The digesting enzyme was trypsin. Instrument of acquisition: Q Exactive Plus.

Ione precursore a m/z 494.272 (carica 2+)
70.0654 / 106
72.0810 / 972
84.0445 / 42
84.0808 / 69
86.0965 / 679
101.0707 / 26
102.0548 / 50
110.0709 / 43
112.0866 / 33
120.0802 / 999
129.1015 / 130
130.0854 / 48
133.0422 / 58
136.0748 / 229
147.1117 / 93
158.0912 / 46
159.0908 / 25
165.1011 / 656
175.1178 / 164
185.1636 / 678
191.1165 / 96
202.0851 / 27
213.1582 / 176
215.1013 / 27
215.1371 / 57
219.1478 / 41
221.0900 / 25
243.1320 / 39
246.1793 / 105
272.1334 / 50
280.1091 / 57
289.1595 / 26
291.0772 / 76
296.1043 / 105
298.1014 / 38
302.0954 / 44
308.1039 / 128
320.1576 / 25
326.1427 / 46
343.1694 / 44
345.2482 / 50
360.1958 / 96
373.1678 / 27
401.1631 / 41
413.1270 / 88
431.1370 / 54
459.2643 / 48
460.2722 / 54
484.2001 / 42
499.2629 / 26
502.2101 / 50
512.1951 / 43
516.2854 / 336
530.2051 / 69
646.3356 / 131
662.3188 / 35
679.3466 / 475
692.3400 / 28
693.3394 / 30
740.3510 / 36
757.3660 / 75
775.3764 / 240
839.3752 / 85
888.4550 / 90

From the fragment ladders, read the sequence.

With a charge of 2+, the precursor at m/z 494.272 amounts to 986.529 Da as a neutral molecule.

The y series goes from the C-terminus, and its starting value is water plus a proton (19.018):
y1 147.1117: +128.0939 = K
y2 246.1793: +99.0676 = V
y3 345.2482: +99.0689 = V
y4 460.2722: +115.0240 = D
y 646.3356: +186.0634 = tentatively W, or A + D, or E + G, order unknown
y 775.3764: +129.0408 = E
y 888.4550: +113.0786 = L/I
The whole peptide (MH+) lies 99.08 above the last y ion, matching V

The steps fix VLE{186.0634}DVVK, where a mass stands for residues that they leave open. L is written for L/I.

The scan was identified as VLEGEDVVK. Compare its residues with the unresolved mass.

- GE: calculated 186.064, observed 186.0634
Total: 986.528 Da calculated, 986.529 Da from the precursor.

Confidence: high, 99%
Marked peaks: immonium V 72.0810 | immonium E-18 84.0445 | immonium K-17 84.0808 | immonium L/I 86.0965 | immonium E 102.0548 | y1-18 129.1015 | y1-17 130.0854 | y1 147.1117 | a2 185.1636 | b2 213.1582 | y2 246.1793 | int(GED) 302.0954 | y3 345.2482 | int(GEDV) 401.1631 | int(EGED) 431.1370 | y4 460.2722 | y6 646.3356 | y7-18 757.3660 | y7 775.3764 | y8 888.4550
Another precursor seems to contribute: FC[Carbamidomethyl]YGVANR, 2+, precursor 493.73. Ions: y1 175.1178 | y2 289.1595 | b2 308.1039 | y3 360.1958 | y4 459.2643 | y5 516.2854 | y6 679.3466 | y7 839.3752